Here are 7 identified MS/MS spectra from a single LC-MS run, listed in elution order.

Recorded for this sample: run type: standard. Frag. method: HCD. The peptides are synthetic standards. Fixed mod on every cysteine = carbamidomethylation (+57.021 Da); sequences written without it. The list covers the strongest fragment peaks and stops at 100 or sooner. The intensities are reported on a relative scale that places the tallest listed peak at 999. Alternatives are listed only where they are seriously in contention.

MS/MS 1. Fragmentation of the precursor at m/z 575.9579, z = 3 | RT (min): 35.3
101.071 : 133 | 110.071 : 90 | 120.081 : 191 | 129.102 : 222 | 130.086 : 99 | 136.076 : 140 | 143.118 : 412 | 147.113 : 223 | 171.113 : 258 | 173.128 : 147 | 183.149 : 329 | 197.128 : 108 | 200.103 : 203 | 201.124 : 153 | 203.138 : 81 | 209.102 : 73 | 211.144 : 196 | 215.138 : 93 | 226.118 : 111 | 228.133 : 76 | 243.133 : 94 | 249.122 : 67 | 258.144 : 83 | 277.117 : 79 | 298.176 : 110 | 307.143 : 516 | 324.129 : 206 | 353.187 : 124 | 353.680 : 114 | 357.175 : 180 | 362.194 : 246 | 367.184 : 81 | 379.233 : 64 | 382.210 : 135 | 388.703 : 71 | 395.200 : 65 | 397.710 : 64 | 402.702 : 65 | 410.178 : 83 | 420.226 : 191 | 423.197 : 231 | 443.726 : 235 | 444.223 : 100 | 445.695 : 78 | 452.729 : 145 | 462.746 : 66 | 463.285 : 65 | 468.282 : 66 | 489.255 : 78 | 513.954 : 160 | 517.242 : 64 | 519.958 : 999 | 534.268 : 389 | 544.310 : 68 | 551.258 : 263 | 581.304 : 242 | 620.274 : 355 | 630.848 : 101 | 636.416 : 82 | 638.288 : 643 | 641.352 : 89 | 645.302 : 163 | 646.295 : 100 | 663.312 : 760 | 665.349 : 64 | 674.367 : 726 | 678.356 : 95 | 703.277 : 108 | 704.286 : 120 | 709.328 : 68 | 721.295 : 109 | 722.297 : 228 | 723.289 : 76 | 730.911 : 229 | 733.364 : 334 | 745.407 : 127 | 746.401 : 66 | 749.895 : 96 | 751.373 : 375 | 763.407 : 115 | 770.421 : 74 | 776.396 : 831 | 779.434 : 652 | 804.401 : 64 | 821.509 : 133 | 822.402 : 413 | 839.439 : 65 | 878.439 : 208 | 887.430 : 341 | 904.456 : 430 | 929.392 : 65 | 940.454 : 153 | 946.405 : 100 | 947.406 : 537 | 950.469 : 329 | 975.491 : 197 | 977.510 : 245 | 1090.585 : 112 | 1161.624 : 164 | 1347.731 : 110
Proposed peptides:
* ADHVQSLAQLENLCK 0.99
Formula: C72H120N22O25S | Residues whose order the peaks leave open: A1-H3
Labelled peaks:
m/z 147.113: y1+
m/z 307.143: y2+
m/z 420.226: y3+
m/z 534.268: y4+
m/z 663.312: y5+
m/z 776.396: y6+
m/z 388.703: y6++
m/z 904.456: y7+
m/z 452.729: y7++
m/z 975.491: y8+
m/z 324.129: b3+
m/z 423.197: b4+
m/z 551.258: b5+
m/z 638.288: b6+
m/z 751.373: b7+
m/z 822.402: b8+
m/z 950.469: b9+
m/z 129.102: y1-H2O+
m/z 130.086: y1-NH3+
m/z 517.242: y4-NH3+
m/z 645.302: y5-H2O+
m/z 887.430: y7-NH3+
m/z 443.726: y7-H2O++
m/z 444.223: y7-NH3++
m/z 620.274: b6-H2O+
m/z 733.364: b7-H2O+
m/z 367.184: b7-H2O++
m/z 804.401: b8-H2O+
m/z 402.702: b8-H2O++
m/z 395.200: a4+
m/z 173.128: internal-SL-CO
m/z 200.103: internal-AQ
m/z 201.124: internal-SL
m/z 215.138: internal-LE-CO
m/z 228.133: internal-VQ
m/z 243.133: internal-LE
m/z 357.175: internal-LEN
m/z 101.071: imm. Q
m/z 110.071: imm. H

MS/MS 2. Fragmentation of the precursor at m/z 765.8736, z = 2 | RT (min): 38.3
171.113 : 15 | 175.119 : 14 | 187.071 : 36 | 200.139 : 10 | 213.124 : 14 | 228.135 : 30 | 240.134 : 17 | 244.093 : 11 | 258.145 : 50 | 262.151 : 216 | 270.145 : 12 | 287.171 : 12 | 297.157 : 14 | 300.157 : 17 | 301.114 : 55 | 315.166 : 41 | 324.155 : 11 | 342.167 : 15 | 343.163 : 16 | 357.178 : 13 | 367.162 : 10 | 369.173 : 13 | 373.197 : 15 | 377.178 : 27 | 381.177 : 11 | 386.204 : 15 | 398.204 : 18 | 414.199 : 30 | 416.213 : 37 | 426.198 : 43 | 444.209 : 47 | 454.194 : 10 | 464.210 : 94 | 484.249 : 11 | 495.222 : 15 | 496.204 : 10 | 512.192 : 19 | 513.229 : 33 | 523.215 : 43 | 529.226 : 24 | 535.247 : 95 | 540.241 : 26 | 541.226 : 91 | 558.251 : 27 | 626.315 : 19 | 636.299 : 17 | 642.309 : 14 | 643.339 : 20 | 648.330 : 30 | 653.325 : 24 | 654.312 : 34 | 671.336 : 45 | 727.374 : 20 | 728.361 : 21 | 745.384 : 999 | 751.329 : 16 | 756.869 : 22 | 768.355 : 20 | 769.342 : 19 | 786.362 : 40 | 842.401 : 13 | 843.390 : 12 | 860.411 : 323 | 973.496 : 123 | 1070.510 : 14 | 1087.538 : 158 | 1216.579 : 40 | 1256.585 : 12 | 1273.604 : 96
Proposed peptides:
* SGLGENLDPLASDSR 0.99
Formula: C62H103N19O26 | Residues whose order the peaks leave open: S1-L3
Labelled peaks:
m/z 175.119: y1+
m/z 262.151: y2+
m/z 377.178: y3+
m/z 464.210: y4+
m/z 535.247: y5+
m/z 648.330: y6+
m/z 745.384: y7+
m/z 373.197: y7++
m/z 860.411: y8+
m/z 973.496: y9+
m/z 1087.538: y10+
m/z 1216.579: y11+
m/z 1273.604: y12+
m/z 258.145: b3+
m/z 315.166: b4+
m/z 444.209: b5+
m/z 558.251: b6+
m/z 671.336: b7+
m/z 786.362: b8+
m/z 727.374: y7-H2O+
m/z 728.361: y7-NH3+
m/z 842.401: y8-H2O+
m/z 843.390: y8-NH3+
m/z 1070.510: y10-NH3+
m/z 1256.585: y12-NH3+
m/z 240.134: b3-H2O+
m/z 297.157: b4-H2O+
m/z 426.198: b5-H2O+
m/z 540.241: b6-H2O+
m/z 541.226: b6-NH3+
m/z 653.325: b7-H2O+
m/z 654.312: b7-NH3+
m/z 768.355: b8-H2O+
m/z 769.342: b8-NH3+
m/z 287.171: a4+
m/z 416.213: a5+
m/z 643.339: a7+
m/z 756.869: precursor-H2O++
m/z 171.113: internal-GL
m/z 187.071: internal-GE
m/z 200.139: internal-NL-CO
m/z 228.135: internal-NL
m/z 244.093: internal-EN
m/z 300.157: internal-LGE
m/z 301.114: internal-GEN
m/z 343.163: internal-NLD
m/z 357.178: internal-ENL
m/z 414.199: internal-LGEN

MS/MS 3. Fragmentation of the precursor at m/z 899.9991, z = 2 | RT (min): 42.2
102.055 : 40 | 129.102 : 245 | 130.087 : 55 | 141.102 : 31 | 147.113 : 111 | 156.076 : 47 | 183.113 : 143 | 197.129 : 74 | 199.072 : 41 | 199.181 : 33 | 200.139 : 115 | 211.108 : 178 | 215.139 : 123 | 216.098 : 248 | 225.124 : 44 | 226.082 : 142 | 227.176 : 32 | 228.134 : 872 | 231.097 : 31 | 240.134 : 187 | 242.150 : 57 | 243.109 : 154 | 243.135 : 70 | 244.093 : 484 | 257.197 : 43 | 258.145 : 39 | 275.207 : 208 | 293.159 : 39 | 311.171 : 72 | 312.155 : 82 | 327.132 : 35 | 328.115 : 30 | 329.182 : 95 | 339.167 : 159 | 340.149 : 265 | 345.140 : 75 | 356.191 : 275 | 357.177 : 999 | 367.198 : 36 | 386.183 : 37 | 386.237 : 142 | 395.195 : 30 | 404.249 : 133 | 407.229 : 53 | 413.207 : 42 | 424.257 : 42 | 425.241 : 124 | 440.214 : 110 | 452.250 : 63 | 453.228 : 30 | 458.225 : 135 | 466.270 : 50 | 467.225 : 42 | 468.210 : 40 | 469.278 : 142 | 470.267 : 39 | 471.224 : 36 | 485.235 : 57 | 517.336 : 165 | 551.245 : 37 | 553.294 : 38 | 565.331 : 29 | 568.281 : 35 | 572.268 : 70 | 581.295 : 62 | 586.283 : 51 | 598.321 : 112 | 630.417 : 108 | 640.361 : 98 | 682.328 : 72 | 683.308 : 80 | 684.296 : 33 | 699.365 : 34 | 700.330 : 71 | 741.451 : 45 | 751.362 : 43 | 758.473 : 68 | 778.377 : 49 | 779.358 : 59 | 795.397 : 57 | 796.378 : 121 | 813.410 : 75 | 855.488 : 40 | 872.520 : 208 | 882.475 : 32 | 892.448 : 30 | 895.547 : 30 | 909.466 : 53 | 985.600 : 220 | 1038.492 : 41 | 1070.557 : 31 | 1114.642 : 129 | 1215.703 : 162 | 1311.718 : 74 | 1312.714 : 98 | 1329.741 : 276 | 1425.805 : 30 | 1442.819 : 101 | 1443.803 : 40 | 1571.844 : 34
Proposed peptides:
* INEINTEINQLIEKK 0.99
Formula: C78H135N21O27 | Residues whose order the peaks leave open: I1-N2
Labelled peaks:
m/z 147.113: y1+
m/z 275.207: y2+
m/z 404.249: y3+
m/z 517.336: y4+
m/z 630.417: y5+
m/z 758.473: y6+
m/z 872.520: y7+
m/z 985.600: y8+
m/z 1114.642: y9+
m/z 1215.703: y10+
m/z 1329.741: y11+
m/z 1442.819: y12+
m/z 1571.844: y13+
m/z 228.134: b2+
m/z 357.177: b3+
m/z 470.267: b4+
m/z 129.102: y1-H2O+
m/z 130.087: y1-NH3+
m/z 257.197: y2-H2O+
m/z 386.237: y3-H2O+
m/z 741.451: y6-NH3+
m/z 855.488: y7-NH3+
m/z 1311.718: y11-H2O+
m/z 1312.714: y11-NH3+
m/z 1425.805: y12-NH3+
m/z 211.108: b2-NH3+
m/z 339.167: b3-H2O+
m/z 340.149: b3-NH3+
m/z 452.250: b4-H2O+
m/z 453.228: b4-NH3+
m/z 796.378: b7-H2O+
m/z 909.466: b8-H2O+
m/z 200.139: a2+
m/z 329.182: a3+
m/z 199.181: internal-LI-CO
m/z 215.139: internal-EI-CO
m/z 216.098: internal-NT
m/z 225.124: internal-EI-H2O
m/z 226.082: internal-NE-H2O
m/z 227.176: internal-LI
m/z 231.097: internal-TE
m/z 240.134: internal-EK-H2O
m/z 242.150: internal-QL
m/z 243.109: internal-NQ
m/z 243.135: internal-EI
m/z 244.093: internal-NE
m/z 258.145: internal-EK
m/z 327.132: internal-NTE-H2O
m/z 345.140: internal-NTE
m/z 356.191: internal-INQ
m/z 458.225: internal-EINT
m/z 469.278: internal-INQL
m/z 485.235: internal-EINQ
m/z 102.055: imm. E

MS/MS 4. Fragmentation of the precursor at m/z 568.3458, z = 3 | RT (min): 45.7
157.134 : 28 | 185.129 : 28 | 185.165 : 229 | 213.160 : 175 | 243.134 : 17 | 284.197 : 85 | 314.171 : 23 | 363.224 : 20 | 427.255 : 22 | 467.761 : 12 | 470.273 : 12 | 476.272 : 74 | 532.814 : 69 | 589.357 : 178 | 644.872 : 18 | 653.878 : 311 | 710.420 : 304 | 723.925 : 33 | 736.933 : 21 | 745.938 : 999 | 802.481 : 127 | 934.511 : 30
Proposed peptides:
* VLALEILPERVPTPR 0.99
Formula: C78H135N21O21 | Residues whose order the peaks leave open: P8-E9, R10-V11, P12-R15
Labelled peaks:
m/z 470.273: y4+
m/z 363.224: y6++
m/z 476.272: y8++
m/z 532.814: y9++
m/z 589.357: y10++
m/z 653.878: y11++
m/z 710.420: y12++
m/z 745.938: y13++
m/z 802.481: y14++
m/z 213.160: b2+
m/z 284.197: b3+
m/z 934.511: y8-NH3+
m/z 467.761: y8-NH3++
m/z 644.872: y11-H2O++
m/z 736.933: y13-H2O++
m/z 185.165: a2+
m/z 157.134: internal-LA-CO
m/z 185.129: internal-LA
m/z 243.134: internal-LE
m/z 314.171: internal-ALE
m/z 427.255: internal-LALE

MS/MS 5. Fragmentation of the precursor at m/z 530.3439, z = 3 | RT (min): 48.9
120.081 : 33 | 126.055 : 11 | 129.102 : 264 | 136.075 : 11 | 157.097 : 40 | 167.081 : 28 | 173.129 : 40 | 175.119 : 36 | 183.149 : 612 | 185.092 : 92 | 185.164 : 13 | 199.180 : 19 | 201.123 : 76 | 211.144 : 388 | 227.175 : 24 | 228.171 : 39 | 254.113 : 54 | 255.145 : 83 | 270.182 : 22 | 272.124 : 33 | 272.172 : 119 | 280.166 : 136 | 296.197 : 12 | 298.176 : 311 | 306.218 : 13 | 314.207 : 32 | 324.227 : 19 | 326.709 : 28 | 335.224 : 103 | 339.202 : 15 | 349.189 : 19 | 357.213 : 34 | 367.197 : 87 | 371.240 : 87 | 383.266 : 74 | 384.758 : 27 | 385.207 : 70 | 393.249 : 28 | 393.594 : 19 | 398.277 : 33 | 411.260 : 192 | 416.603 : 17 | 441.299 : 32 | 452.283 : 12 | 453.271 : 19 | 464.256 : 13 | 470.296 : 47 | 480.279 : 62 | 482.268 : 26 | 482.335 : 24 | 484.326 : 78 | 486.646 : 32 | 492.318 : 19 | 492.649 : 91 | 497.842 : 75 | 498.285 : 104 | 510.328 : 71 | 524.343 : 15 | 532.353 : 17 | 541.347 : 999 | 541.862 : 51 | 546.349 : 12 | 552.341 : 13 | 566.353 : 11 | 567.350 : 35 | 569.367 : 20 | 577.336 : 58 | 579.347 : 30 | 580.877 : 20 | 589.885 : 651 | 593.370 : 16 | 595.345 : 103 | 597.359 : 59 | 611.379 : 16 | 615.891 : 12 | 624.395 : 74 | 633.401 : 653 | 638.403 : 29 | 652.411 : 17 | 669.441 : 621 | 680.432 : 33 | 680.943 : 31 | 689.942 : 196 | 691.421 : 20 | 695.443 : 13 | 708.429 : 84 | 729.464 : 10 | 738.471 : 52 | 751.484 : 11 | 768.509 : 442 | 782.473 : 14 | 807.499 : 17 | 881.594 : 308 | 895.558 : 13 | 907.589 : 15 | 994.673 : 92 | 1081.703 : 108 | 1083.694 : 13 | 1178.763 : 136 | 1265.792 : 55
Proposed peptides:
* LPLSPSLLVKGIVPR 0.99
Formula: C75H133N19O18 | Residues whose order the peaks leave open: none
Labelled peaks:
m/z 175.119: y1+
m/z 272.172: y2+
m/z 371.240: y3+
m/z 484.326: y4+
m/z 541.347: y5+
m/z 669.441: y6+
m/z 335.224: y6++
m/z 768.509: y7+
m/z 384.758: y7++
m/z 881.594: y8+
m/z 441.299: y8++
m/z 994.673: y9+
m/z 497.842: y9++
m/z 1081.703: y10+
m/z 1178.763: y11+
m/z 589.885: y11++
m/z 1265.792: y12+
m/z 633.401: y12++
m/z 689.942: y13++
m/z 738.471: y14++
m/z 492.649: y14+++
m/z 211.144: b2+
m/z 324.227: b3+
m/z 411.260: b4+
m/z 595.345: b6+
m/z 708.429: b7+
m/z 255.145: y2-NH3+
m/z 652.411: y6-NH3+
m/z 326.709: y6-NH3++
m/z 751.484: y7-NH3+
m/z 532.353: y10-H2O++
m/z 580.877: y11-H2O++
m/z 624.395: y12-H2O++
m/z 680.943: y13-H2O++
m/z 729.464: y14-H2O++
m/z 306.218: b3-H2O+
m/z 393.249: b4-H2O+
m/z 577.336: b6-H2O+
m/z 183.149: a2+
m/z 383.266: a4+
m/z 567.350: a6+
m/z 680.432: a7+
m/z 524.343: precursor-H2O+++
m/z 157.097: internal-SP-CO
m/z 167.081: internal-SP-H2O
m/z 173.129: internal-LS-CO
m/z 185.092: internal-SP
m/z 199.180: internal-LL-CO
m/z 201.123: internal-LS
m/z 227.175: internal-LL
m/z 228.171: internal-VK
m/z 254.113: internal-SPS-H2O
m/z 270.182: internal-GIV
m/z 272.124: internal-SPS
m/z 280.166: internal-PLS-H2O
m/z 296.197: internal-SLL-H2O
m/z 298.176: internal-PLS
m/z 314.207: internal-SLL
m/z 385.207: internal-LSPS
m/z 398.277: internal-LVKG
m/z 510.328: internal-PSLLV

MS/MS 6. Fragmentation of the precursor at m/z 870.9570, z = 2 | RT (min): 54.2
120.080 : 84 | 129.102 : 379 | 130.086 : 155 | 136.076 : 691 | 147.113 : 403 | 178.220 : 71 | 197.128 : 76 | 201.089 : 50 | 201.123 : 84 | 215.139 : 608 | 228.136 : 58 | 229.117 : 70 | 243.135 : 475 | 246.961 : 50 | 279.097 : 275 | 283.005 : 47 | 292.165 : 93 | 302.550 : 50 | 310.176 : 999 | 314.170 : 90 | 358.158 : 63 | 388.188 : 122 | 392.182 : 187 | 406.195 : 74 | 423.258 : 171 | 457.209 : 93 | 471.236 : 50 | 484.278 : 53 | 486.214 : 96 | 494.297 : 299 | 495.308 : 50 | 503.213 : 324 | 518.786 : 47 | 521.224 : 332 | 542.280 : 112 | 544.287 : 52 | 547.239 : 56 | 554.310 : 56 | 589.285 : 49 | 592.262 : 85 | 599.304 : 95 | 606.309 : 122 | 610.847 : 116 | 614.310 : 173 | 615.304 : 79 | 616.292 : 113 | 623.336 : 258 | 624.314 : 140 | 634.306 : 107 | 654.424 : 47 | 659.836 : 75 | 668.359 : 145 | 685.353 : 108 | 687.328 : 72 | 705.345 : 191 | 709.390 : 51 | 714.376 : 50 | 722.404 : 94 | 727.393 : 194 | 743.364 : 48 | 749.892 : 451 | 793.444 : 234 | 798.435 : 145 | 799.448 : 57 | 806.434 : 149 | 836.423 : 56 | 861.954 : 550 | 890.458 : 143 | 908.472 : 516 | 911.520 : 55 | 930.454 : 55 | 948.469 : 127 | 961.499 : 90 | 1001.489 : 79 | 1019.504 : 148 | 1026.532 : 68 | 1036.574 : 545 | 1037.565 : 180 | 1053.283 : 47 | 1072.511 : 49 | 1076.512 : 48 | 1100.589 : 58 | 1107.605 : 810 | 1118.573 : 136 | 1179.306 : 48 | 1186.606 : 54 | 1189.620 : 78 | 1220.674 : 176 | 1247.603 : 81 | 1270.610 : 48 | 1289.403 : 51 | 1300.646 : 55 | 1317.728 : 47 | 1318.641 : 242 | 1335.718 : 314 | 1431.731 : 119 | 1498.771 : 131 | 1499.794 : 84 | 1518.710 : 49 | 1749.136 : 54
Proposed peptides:
* ELYDLAKDAVEALYK 0.99
Formula: C80H125N17O26 | Residues whose order the peaks leave open: none
Labelled peaks:
m/z 147.113: y1+
m/z 310.176: y2+
m/z 423.258: y3+
m/z 494.297: y4+
m/z 623.336: y5+
m/z 722.404: y6+
m/z 793.444: y7+
m/z 908.472: y8+
m/z 1036.574: y9+
m/z 518.786: y9++
m/z 1107.605: y10+
m/z 554.310: y10++
m/z 1220.674: y11+
m/z 610.847: y11++
m/z 1335.718: y12+
m/z 668.359: y12++
m/z 1498.771: y13+
m/z 749.892: y13++
m/z 806.434: y14++
m/z 243.135: b2+
m/z 406.195: b3+
m/z 521.224: b4+
m/z 634.306: b5+
m/z 705.345: b6+
m/z 948.469: b8+
m/z 1019.504: b9+
m/z 1118.573: b10+
m/z 1247.603: b11+
m/z 624.314: b11++
m/z 1318.641: b12+
m/z 659.836: b12++
m/z 1431.731: b13+
m/z 129.102: y1-H2O+
m/z 130.086: y1-NH3+
m/z 292.165: y2-H2O+
m/z 606.309: y5-NH3+
m/z 890.458: y8-H2O+
m/z 388.188: b3-H2O+
m/z 503.213: b4-H2O+
m/z 616.292: b5-H2O+
m/z 687.328: b6-H2O+
m/z 930.454: b8-H2O+
m/z 1001.489: b9-H2O+
m/z 615.304: b11-H2O++
m/z 1300.646: b12-H2O+
m/z 215.139: a2+
m/z 861.954: precursor-H2O++
m/z 201.123: internal-DL-CO
m/z 229.117: internal-DL
m/z 279.097: internal-YD
m/z 314.170: internal-EAL
m/z 392.182: internal-LYD
m/z 136.076: imm. Y

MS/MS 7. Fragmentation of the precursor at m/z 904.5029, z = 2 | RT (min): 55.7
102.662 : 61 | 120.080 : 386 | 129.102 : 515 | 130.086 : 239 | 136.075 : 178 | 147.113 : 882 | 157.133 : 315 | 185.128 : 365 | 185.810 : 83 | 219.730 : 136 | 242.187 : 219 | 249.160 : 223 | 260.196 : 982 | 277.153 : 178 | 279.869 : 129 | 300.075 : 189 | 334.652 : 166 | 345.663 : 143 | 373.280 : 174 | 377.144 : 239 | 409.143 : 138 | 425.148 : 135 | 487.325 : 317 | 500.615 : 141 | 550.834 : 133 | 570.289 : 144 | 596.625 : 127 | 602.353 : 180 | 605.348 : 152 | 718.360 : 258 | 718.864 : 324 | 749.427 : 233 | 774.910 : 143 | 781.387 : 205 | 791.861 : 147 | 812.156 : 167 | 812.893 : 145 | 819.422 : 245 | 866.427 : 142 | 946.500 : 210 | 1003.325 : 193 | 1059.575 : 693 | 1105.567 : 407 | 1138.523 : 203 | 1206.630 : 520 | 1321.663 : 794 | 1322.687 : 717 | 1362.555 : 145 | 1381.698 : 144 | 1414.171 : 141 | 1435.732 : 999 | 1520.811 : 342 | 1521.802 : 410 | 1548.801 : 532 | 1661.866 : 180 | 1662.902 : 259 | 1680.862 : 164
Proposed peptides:
* ALLEFRDTIFDNILK 0.99
Formula: C84H134N20O24 | Residues whose order the peaks leave open: A1-L2, L3-T8
Labelled peaks:
m/z 147.113: y1+
m/z 260.196: y2+
m/z 373.280: y3+
m/z 487.325: y4+
m/z 602.353: y5+
m/z 749.427: y6+
m/z 185.128: b2+
m/z 946.500: b8+
m/z 1059.575: b9+
m/z 1206.630: b10+
m/z 1321.663: b11+
m/z 1435.732: b12+
m/z 718.360: b12++
m/z 1548.801: b13+
m/z 774.910: b13++
m/z 1661.866: b14+
m/z 129.102: y1-H2O+
m/z 130.086: y1-NH3+
m/z 242.187: y2-H2O+
m/z 157.133: a2+
m/z 1520.811: a13+
m/z 377.144: internal-FDN
m/z 120.080: imm. F
m/z 718.864: b12++ isotope
m/z 1521.802: a13+ isotope